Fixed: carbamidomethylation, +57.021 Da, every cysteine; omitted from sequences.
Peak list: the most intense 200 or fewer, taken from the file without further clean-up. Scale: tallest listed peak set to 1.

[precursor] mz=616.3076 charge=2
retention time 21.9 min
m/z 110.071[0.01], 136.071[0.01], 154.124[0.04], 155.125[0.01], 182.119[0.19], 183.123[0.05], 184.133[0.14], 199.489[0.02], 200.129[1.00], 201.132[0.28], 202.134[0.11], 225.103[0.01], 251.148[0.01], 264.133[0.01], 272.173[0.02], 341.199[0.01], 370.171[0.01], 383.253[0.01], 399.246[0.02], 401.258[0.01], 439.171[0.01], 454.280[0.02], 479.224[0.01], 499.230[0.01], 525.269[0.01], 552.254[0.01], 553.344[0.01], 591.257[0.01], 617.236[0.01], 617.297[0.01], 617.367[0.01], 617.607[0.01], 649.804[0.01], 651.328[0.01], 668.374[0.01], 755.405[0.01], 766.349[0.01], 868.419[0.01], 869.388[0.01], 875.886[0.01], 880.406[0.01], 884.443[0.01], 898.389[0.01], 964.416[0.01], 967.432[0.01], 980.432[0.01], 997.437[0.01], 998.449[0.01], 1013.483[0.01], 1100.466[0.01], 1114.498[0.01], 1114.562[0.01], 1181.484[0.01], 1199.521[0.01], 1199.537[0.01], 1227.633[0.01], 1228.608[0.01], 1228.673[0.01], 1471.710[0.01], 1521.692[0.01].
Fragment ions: imm. H at 110.071; y2 at 272.173; y3-H3PO4 at 341.199; y3 at 439.171; y4-H3PO4 at 454.280; y4 at 552.254; y5-H3PO4 at 553.344; y5 at 651.328
Putative peptide: GHRVMVIS[+79.9663]PR (90%)
PTMs: phosphorylation on S8
Theoretical neutral mass: 1230.6057 Da
Share of listed intensity explained: 4%
Bonds covered: 4 of 9
Order taken from the database: G1-M5, P9-R10

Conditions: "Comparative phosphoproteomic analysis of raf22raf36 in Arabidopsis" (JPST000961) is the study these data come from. This one is from Arabidopsis thaliana. Protein digestion was performed with trypsin. MS/MS acquired on TripleTOF 5600.